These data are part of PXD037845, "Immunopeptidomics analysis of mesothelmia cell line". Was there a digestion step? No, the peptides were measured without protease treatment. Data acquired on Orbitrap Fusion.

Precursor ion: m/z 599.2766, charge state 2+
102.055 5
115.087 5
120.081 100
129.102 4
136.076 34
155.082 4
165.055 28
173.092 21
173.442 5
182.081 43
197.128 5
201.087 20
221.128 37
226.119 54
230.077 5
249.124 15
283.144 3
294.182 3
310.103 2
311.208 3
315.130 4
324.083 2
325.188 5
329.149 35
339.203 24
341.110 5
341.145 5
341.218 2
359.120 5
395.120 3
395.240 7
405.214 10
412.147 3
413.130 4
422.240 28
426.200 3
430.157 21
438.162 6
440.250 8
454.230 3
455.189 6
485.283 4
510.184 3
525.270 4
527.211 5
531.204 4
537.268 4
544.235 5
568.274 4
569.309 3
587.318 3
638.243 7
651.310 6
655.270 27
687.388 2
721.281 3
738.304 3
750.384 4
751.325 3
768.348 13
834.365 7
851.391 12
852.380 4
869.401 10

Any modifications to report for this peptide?
No, nothing to report.

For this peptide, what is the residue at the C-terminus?
Residue: tyrosine (Y).

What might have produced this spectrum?
AENDPQLTFY (0.99)

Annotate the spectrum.
imm(E) 102.055, imm(F) 120.081, imm(Y) 136.076, a2 173.092, y1 182.081, b2 201.087, internal-TF-CO 221.128, internal-PQ 226.119, internal-ND 230.077, internal-TF 249.124, b3 315.130, y2 329.149, internal-PQL 339.203, internal-END-H2O 341.110, internal-DPQ 341.145, internal-END 359.120, b4-H2O 412.147, b4-NH3 413.130, b4 430.157, internal-PQLT 440.250, internal-DPQL 454.230, internal-NDPQ 455.189, b5-NH3 510.184, y4-H2O 525.270, b5 527.211, internal-PQLTF 587.318, b6-NH3 638.243, b6 655.270, y6-H2O 750.384, b7-NH3 751.325, b7 768.348, b8-H2O 851.391, b8-NH3 852.380, b8 869.401

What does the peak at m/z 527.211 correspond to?
At m/z 527.211 the ion is b5, which denotes the first 5 residues (AENDP), charge 1+.

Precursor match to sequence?
The theoretical value, m/z 599.2748, yields a relative error of +3.1 ppm.

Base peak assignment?
Peak m/z 120.081 -> imm(F): the immonium ion of phenylalanine.